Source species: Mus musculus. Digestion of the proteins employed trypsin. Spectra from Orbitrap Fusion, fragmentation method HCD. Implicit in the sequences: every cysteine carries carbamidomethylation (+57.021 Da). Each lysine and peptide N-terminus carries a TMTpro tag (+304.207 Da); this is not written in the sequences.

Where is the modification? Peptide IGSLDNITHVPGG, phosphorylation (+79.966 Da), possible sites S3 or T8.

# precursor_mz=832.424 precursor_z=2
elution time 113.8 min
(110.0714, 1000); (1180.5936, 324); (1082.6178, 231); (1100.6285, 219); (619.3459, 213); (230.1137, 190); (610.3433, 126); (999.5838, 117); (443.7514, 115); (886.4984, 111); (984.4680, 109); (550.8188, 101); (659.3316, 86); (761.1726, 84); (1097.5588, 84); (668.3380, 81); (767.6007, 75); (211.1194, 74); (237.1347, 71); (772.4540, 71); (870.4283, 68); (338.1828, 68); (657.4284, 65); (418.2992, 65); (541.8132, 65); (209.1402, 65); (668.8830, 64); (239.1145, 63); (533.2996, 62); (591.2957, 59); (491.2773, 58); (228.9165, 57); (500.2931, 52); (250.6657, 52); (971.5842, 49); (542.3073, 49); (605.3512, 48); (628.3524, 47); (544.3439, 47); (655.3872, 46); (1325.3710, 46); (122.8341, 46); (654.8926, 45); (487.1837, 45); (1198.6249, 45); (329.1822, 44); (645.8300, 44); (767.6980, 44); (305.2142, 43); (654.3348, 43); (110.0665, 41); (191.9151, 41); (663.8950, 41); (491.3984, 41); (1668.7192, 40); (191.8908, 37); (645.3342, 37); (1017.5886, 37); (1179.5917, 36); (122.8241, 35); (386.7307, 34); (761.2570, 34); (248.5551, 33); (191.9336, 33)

b5+ at 870.4283, b6+ at 984.4680 and b7+ at 1097.5588 will fit S3 but will not fit T8. The answer is S3, corresponding to IGS[Phospho]LDNITHVPGG.

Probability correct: 0.99
Fragment assignments: 110.0714 (imm(H)), 209.1402 (internal-HV-CO), 211.1194 (internal-TH-CO), 230.1137 (y3+), 237.1347 (internal-HV), 239.1145 (internal-TH), 305.2142 (cleaved tag), 329.1822 (y4+), 338.1828 (internal-THV), 418.2992 (b1+), 544.3439 (b3-H3PO4+), 619.3459 (b9-H3PO4++), 657.4284 (b4-H3PO4+), 659.3316 (b9-H2O++), 668.3380 (b9++), 668.8830 (b10-H3PO4++), 772.4540 (b5-H3PO4+), 870.4283 (b5+), 886.4984 (b6-H3PO4+), 984.4680 (b6+), 999.5838 (b7-H3PO4+), 1097.5588 (b7+), 1100.6285 (b8-H3PO4+), 1180.5936 (b8-H2O+)